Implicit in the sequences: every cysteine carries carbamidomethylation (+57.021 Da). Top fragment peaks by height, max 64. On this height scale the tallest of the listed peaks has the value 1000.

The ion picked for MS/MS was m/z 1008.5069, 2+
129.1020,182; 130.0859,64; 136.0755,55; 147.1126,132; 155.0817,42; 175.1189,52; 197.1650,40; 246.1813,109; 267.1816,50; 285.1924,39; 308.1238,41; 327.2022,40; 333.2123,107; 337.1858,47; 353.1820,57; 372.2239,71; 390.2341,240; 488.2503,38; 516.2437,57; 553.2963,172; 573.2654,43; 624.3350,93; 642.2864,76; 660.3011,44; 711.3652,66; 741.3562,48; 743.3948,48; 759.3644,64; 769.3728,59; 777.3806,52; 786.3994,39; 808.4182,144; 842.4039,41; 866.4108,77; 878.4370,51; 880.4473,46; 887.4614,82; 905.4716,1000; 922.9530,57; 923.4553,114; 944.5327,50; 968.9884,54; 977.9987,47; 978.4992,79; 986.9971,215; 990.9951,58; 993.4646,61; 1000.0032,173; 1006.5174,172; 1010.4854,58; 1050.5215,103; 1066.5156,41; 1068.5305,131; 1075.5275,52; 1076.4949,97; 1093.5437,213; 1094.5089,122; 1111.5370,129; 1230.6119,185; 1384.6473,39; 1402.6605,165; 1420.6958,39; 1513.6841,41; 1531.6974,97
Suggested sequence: [Carbamyl]-KLSLEGDHSTPPSAYGSVK - 99%
Mods: carbamylation on the N-terminus
Elemental formula: C87H138N24O31
Calculated mass: 2014.9960 Da
Intensity explained: 71%
Stretches of unproven order: G6-D7
Ions assigned:
129.1020,182 "y1-H2O"; 130.0859,64 "y1-NH3"; 136.0755,55 "imm Y"; 147.1126,132 "y1"; 155.0817,42 "?"; 175.1189,52 "?"; 197.1650,40 "?"; 246.1813,109 "y2"; 267.1816,50 "b2-H2O"; 285.1924,39 "b2"; 308.1238,41 "int YGS"; 327.2022,40 "?"; 333.2123,107 "y3"; 337.1858,47 "?"; 353.1820,57 "int PPSA"; 372.2239,71 "b3"; 390.2341,240 "y4"; 488.2503,38 "?"; 516.2437,57 "int PPSAY"; 553.2963,172 "y5"; 573.2654,43 "int PPSAYG"; 624.3350,93 "y6"; 642.2864,76 "?"; 660.3011,44 "?"; 711.3652,66 "y7"; 741.3562,48 "?"; 743.3948,48 "?"; 759.3644,64 "?"; 769.3728,59 "b7-NH3"; 777.3806,52 "?"; 786.3994,39 "b7"; 808.4182,144 "y8"; 842.4039,41 "b16²⁺"; 866.4108,77 "y17²⁺"; 878.4370,51 "?"; 880.4473,46 "?"; 887.4614,82 "y9-H2O"; 905.4716,1000 "y9"; 922.9530,57 "y18²⁺"; 923.4553,114 "b8"; 944.5327,50 "?"; 968.9884,54 "?"; 977.9987,47 "?"; 978.4992,79 "?"; 986.9971,215 "?"; 990.9951,58 "?"; 993.4646,61 "b9-NH3"; 1000.0032,173 "?"; 1006.5174,172 "y10"; 1010.4854,58 "b9"; 1050.5215,103 "?"; 1066.5156,41 "?"; 1068.5305,131 "?"; 1075.5275,52 "?"; 1076.4949,97 "?"; 1093.5437,213 "y11"; 1094.5089,122 "b10-NH3"; 1111.5370,129 "b10"; 1230.6119,185 "y12"; 1384.6473,39 "y14-H2O"; 1402.6605,165 "y14"; 1420.6958,39 "?"; 1513.6841,41 "y15-H2O"; 1531.6974,97 "y15"

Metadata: The sample was sourced from Homo sapiens. The sample: clinical group: histologically normal; time: adult; material: natural killer cells; extract: basic reversed-phase peptide fractionation; method: basic reversed-phase fractionation, LTQ Orbitrap Elite; fraction: 25. Dissociation method: HCD.